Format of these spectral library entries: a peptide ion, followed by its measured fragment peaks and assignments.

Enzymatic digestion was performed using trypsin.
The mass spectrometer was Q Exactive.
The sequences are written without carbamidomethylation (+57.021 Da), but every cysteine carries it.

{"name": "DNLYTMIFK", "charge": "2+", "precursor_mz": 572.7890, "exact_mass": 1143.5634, "peak_list": [[104.053, 85, "M immonium"], [120.080, 302, "F immonium"], [129.102, 291, "y1-H2O"], [130.086, 234, "y1-NH3"], [136.075, 331, "Y immonium"], [143.045, 74], [147.113, 390, "y1"], [157.097, 79], [183.112, 89], [185.055, 288], [195.041, 74], [201.122, 86], [202.081, 293, "a2"], [205.102, 62, "TM-CO internal"], [212.065, 127, "b2-H2O"], [213.050, 221, "b2-NH3"], [217.133, 64], [230.076, 999, "b2"], [233.094, 318, "TM internal"], [247.106, 89, "YT-H2O internal"], [265.118, 69, "YT internal"], [280.128, 104], [294.180, 591, "y2"], [298.138, 234], [323.431, 58], [346.180, 92, "TMI internal"], [364.872, 65], [378.147, 219], [378.198, 88, "LYT internal"], [407.261, 62, "y3"], [442.303, 89], [442.361, 97], [443.192, 82], [491.240, 67], [509.748, 65], [639.352, 156, "y5"], [652.281, 77], [824.563, 86], [872.979, 92], [1096.655, 88]]}
Conf.: secure

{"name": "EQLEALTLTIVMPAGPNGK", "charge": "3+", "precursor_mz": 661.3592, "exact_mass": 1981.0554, "peak_list": [[104.052, 81, "M immonium"], [120.081, 284], [129.066, 120, "AG internal"], [147.112, 78, "y1"], [159.091, 70], [187.143, 185, "LT-CO internal"], [197.128, 56, "LT-H2O internal"], [212.103, 69, "PN internal"], [215.138, 185, "LT internal"], [226.118, 80, "PAG internal"], [240.097, 266, "b2-H2O"], [243.133, 84, "LE internal"], [257.196, 76], [258.108, 72, "b2"], [298.175, 92], [314.169, 145, "LEA internal"], [320.673, 253, "y7++"], [325.186, 64], [353.180, 172, "b3-H2O"], [392.190, 56], [397.208, 61], [398.200, 56, "y4-NH3"], [415.226, 215, "y4"], [442.370, 79], [455.220, 70, "y5-NH3"], [472.250, 305, "y5"], [473.243, 66], [482.223, 82, "b4-H2O"], [491.266, 54], [543.283, 107, "y6"], [553.260, 76, "b5-H2O"], [622.326, 53], [623.313, 77, "y7-NH3"], [640.341, 999, "y7"], [684.350, 83, "b6"], [767.396, 108, "b7-H2O"], [771.379, 304, "y8"], [785.403, 78, "b7"], [870.434, 145, "y9"], [1013.391, 56]]}
Conf.: secure

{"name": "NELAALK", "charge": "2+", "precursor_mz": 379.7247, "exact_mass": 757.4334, "peak_list": [[72.082, 801], [84.081, 321, "K-NH3 immonium"], [86.097, 999, "L/I immonium"], [87.056, 297, "a1"], [88.040, 134], [102.056, 190, "E immonium"], [106.033, 111], [109.102, 97], [129.102, 600, "y1-H2O"], [130.086, 220, "y1-NH3"], [136.076, 406], [147.113, 468, "y1"], [171.077, 83], [181.061, 95], [185.056, 71], [185.129, 145, "LA internal"], [197.129, 156], [198.709, 76], [199.072, 151], [201.124, 76], [216.098, 269, "a2"], [226.083, 139, "b2-H2O"], [229.119, 69], [244.093, 127, "b2"], [249.160, 76], [253.119, 118], [256.166, 264, "LAA internal"], [260.197, 333, "y2"], [277.119, 84], [295.129, 139], [323.125, 164], [324.156, 114], [331.234, 299, "y3"], [344.146, 215], [402.272, 852, "y4"], [465.199, 87], [515.356, 349, "y5"], [542.274, 68], [658.320, 103], [724.389, 219]]}
Conf.: secure

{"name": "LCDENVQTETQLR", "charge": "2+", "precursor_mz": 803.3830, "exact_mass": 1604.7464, "peak_list": [[131.118, 160], [133.043, 32, "C(cam) immonium"], [157.134, 31], [175.119, 87, "y1"], [246.127, 43, "a2"], [257.096, 58], [274.122, 118, "b2"], [276.065, 116, "CD internal"], [288.203, 47, "y2"], [298.140, 38], [359.120, 50, "DEN internal"], [389.149, 119, "b3"], [405.108, 104, "CDE internal"], [416.262, 51, "y3"], [517.310, 206, "y4"], [518.193, 54, "b4"], [519.152, 72, "CDEN internal"], [587.214, 49], [601.192, 39], [615.210, 46, "b5-NH3"], [618.220, 55], [632.237, 30, "b5"], [646.353, 166, "y5"], [686.284, 47], [714.286, 39], [731.305, 54, "b6"], [747.401, 480, "y6"], [857.449, 174, "y7-H2O"], [858.438, 209, "y7-NH3"], [875.460, 999, "y7"], [885.445, 31], [944.343, 31], [974.528, 405, "y8"], [1071.544, 59, "y9-NH3"], [1072.440, 55], [1088.572, 429, "y9"], [1199.593, 75, "y10-H2O"], [1217.614, 251, "y10"], [1315.616, 112, "y11-NH3"], [1332.641, 647, "y11"]]}
Conf.: secure